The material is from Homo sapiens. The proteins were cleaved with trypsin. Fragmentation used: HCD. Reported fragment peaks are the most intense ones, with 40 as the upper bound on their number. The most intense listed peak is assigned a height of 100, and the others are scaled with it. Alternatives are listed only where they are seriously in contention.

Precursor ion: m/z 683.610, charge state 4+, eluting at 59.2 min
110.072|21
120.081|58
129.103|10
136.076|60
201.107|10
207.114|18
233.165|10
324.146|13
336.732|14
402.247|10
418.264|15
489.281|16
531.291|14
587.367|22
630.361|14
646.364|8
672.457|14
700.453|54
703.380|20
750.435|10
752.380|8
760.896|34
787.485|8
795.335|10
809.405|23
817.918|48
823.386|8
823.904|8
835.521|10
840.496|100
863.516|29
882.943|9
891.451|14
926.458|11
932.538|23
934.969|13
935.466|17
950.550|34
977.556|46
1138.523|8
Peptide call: LGRLFLYSFNDNNSIHPLVEVQR, 90%
PTMs: none; Formula: C124H191N35O35; Calculated monoisotopic mass: 2730.4242 Da; Source protein: Diphthine methyltransferase (DPH7, Q9BTV6); Species: Homo sapiens; Measured neutral mass: 2730.411 Da; Order not fixed by the main ion series: L1-F5, N13-I15, P17-L18, V21-R23
Annotated peaks:
110.072 imm(H)
120.081 imm(F)
136.076 imm(Y)
402.247 y(3)
489.281 y(8) 2+
531.291 y(4)
587.367 b(5)
630.361 y(5)
646.364 y(11) 2+
672.457 a(6)
700.453 b(6)
703.380 y(12) 2+
752.380 y(13)-NH3 2+
760.896 y(13) 2+
809.405 y(14)-NH3 2+
817.918 y(14) 2+
835.521 a(7)
840.496 y(7)
863.516 b(7)
882.943 y(15)-NH3 2+
891.451 y(15) 2+
926.458 y(16)-NH3 2+
932.538 b(8)-H2O
934.969 y(16) 2+
935.466 y(16) 2+ 13C
950.550 b(8)
977.556 y(8)